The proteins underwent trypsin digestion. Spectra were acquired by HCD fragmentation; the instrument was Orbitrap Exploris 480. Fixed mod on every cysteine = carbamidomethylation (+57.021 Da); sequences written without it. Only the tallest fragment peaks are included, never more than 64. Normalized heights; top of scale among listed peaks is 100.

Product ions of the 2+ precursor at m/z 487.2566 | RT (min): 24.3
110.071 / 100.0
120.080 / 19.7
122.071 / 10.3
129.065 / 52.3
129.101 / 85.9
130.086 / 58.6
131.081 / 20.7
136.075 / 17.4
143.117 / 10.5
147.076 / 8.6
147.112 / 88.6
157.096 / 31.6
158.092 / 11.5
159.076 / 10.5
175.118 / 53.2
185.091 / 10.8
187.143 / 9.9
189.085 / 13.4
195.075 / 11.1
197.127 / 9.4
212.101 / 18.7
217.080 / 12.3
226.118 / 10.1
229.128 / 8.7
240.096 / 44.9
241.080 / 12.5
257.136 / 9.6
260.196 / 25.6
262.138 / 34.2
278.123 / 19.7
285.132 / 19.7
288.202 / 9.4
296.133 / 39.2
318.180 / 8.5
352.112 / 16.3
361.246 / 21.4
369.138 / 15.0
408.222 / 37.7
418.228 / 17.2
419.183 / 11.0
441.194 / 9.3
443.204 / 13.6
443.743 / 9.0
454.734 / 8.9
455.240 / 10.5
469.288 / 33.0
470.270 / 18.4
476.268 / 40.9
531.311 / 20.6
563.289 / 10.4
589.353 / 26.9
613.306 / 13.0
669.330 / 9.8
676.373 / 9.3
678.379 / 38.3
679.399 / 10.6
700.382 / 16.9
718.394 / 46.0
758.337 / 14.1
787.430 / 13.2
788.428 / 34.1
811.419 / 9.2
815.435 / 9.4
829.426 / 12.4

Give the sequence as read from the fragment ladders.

From precursor m/z 487.2566 and charge 2+, the neutral mass comes to 972.499 Da.

The y series is read from the C-terminus and starts from water plus a proton (19.018):
y1 147.112: +128.094 = K
y2 262.138: +115.026 = D
y? 418.228: +156.090 = possibly R, or G + V (order not shown)
y? 531.311: +113.083 = L/I
y? 678.379: +147.068 = F
y? 815.435: +137.056 = H
Step from the last y ion to MH+: 158.07 = possibly A + S, or G + T (order not shown)

In the b series, reading runs from the N-terminus and begins at a proton (1.007):
b2 159.076: +158.069 = possibly A + S, or G + T (order not shown)
b3 296.133: +137.057 = H
b4 443.204: +147.071 = F
b6 613.306: +170.102 = possibly A + V, or G + L/I (order not shown)
Interval from the last b ion to the full peptide (MH+ less H2O): 342.19 = possibly R + W (order not shown)

b 613.306 plus y 418.228 differs from the neutral mass plus two protons by 57.02 = G
b 613.306 plus y 262.138 differs from the neutral mass plus two protons by 99.07 = V

That gives [158.069]HFLGVDK; these steps do not settle the rest. Read L as L or I.

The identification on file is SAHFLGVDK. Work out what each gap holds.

158.069: SA, 158.069 by calculation
Its calculated mass is 972.503 Da, and the precursor gives 972.499.

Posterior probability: 0.99
Fragment annotation: y_1 147.112 | y_2 262.138 | y_4 418.228 | y_5 531.311 | y_6 678.379 | y_7 815.435 | y_7++ 408.222 | y_8++ 443.743 | b_2 159.076 | b_3 296.133 | b_4 443.204 | b_6 613.306 | y_1-H2O 129.101 | y_1-NH3 130.086 | b_3-H2O 278.123 | a_2 131.081 | internal-FLG 318.180 | internal-HFLG 455.240 | imm H 110.071 | imm F 120.080